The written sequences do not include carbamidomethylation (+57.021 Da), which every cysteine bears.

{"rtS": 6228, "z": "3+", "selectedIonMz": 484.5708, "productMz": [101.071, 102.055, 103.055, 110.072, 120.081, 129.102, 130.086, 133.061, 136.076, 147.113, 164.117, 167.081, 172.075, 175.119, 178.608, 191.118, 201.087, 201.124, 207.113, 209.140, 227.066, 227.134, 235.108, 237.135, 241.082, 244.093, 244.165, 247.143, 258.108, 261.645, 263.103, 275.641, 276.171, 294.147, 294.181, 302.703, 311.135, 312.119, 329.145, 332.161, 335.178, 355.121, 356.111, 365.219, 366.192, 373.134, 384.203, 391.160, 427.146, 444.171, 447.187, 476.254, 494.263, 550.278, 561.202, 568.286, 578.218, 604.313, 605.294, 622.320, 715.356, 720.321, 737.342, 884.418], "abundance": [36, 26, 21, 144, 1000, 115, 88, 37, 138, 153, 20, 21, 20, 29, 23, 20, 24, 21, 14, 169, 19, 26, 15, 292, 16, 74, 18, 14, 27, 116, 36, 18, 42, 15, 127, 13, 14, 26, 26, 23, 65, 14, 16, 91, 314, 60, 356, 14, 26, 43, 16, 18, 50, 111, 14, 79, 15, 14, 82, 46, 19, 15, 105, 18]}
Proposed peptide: HVFPSFDQEAFK
Confidence in the match: 99%
Lower-ranked matches: none
Modifications: none; Chemical formula: C69H94N16O19; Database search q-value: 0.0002; Organism: Caenorhabditis elegans; Neutral mass: 1450.691 Da; Residues the ladder does not order: H1-V2, P4-S5
Peak labels:
* 101.07 = Imm-Q
* 102.06 = Imm-E
* 110.07 = Imm-H
* 120.08 = Imm-F
* 129.10 = y1-H2O
* 130.09 = y1-NH3
* 147.11 = y1
* 201.09 = internal-EA
* 207.11 = internal-SF-CO
* 209.14 = a2
* 235.11 = internal-SF
* 237.14 = b2
* 244.09 = internal-DQ
* 247.14 = internal-VF
* 258.11 = internal-QE
* 263.10 = internal-FD
* 275.64 = b5-H2O++
* 276.17 = y2-H2O
* 294.18 = y2
* 311.14 = internal-QEA-H2O
* 329.15 = internal-QEA
* 332.16 = internal-FPS
* 365.22 = y3
* 366.19 = b3-H2O
* 373.13 = internal-DQE
* 384.20 = b3
* 391.16 = internal-FDQ
* 444.17 = internal-DQEA
* 447.19 = internal-PSFD
* 476.25 = y4-H2O
* 494.26 = y4
* 550.28 = b5-H2O
* 568.29 = b5
* 604.31 = y5-H2O
* 605.29 = y5-NH3
* 622.32 = y5
* 715.36 = b6
* 720.32 = y6-NH3
* 737.34 = y6
* 884.42 = y7

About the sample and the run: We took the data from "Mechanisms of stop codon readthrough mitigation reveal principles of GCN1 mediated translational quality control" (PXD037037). Organisms in this study: Caenorhabditis elegans and Homo sapiens. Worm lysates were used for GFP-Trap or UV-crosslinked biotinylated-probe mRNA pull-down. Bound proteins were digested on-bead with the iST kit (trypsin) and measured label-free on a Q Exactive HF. The proteins were cleaved with trypsin. Run on Q Exactive HF, fragmented with HCD.